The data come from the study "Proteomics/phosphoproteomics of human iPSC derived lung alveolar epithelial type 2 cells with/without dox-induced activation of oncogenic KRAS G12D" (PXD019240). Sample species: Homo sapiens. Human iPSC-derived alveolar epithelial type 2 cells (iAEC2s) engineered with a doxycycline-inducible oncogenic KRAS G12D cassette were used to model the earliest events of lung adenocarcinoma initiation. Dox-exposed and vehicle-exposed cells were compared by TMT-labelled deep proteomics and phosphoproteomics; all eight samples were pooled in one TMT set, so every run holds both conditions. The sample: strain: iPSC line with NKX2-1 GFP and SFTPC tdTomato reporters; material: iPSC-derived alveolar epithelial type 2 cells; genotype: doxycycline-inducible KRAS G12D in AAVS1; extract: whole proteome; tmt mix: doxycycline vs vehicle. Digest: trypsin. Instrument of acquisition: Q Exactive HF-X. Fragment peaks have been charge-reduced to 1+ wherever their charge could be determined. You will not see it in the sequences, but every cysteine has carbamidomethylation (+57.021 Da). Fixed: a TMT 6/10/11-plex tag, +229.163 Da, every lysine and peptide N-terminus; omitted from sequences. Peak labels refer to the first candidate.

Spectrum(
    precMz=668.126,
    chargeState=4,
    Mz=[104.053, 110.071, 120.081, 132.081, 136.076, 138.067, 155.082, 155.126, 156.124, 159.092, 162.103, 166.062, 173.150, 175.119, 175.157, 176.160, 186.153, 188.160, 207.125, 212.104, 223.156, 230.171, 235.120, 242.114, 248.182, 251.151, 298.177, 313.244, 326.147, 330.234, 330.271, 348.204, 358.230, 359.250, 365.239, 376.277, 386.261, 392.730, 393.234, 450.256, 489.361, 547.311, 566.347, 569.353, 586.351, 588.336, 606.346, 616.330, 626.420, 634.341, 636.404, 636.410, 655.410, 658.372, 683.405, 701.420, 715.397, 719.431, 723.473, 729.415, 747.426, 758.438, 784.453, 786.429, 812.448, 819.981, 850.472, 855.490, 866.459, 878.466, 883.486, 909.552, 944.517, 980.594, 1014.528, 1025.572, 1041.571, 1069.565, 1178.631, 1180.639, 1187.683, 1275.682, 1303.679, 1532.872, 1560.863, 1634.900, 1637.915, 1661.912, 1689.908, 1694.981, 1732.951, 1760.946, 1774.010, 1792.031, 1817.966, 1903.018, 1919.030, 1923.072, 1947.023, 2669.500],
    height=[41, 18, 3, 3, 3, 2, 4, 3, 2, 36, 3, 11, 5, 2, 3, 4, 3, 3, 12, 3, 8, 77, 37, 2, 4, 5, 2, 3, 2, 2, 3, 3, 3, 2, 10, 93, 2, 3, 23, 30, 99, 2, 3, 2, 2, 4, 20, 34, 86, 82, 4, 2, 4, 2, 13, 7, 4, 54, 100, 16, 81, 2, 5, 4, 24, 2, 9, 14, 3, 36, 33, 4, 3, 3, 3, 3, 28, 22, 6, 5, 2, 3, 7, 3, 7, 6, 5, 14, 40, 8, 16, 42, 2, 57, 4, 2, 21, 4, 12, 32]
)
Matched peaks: 376.277 is y1 | 489.361 is y2 | 626.420 is y3 | 723.473 is y4 | 909.552 is y5 | 980.594 is y6 | 1694.981 is y11 | 1792.031 is y12 | 1923.072 is y13 | 393.234 is b1 | 450.256 is b2 | 547.311 is b3 | 634.341 is b4 | 747.426 is b5 | 878.466 is b6 | 1560.863 is b11 | 1689.908 is b12 | 1760.946 is b13 | 1947.023 is b14 | 359.250 is y1-NH3 | 1774.010 is y12-H2O | 616.330 is b4-H2O | 729.415 is b5-H2O | 1014.528 is b8-H2O | 365.239 is a1 | 606.346 is a4 | 719.431 is a5 | 850.472 is a6 | 1532.872 is a11 | 1661.912 is a12 | 1732.951 is a13 | 1919.030 is a14 | 2669.500 is precursor | 155.082 is GP internal | 207.125 is PH-CO internal | 212.104 is PGG internal | 223.156 is HI-CO internal | 235.120 is PH internal | 242.114 is GPS internal | 251.151 is HI internal | 298.177 is PSL internal | 326.147 is PGGN internal | 348.204 is PHI internal | 586.351 is GGNK internal | 658.372 is GNKE internal | 683.405 is PGGNK internal | 812.448 is PGGNKE internal | 104.053 is imm(M) | 110.071 is imm(H) | 136.076 is imm(Y) | 159.092 is imm(W) | 230.171 is cleaved tag
Peptide: YGPSLMPGGNKEAWPHIK
Assignment confidence: near certain, 99%
Share of listed intensity explained: 84%
Cleavages seen: 14 of 17
Protein: 6-phosphogluconate dehydrogenase, decarboxylating (PGD, P52209)
Neutral mass: 2668.475 Da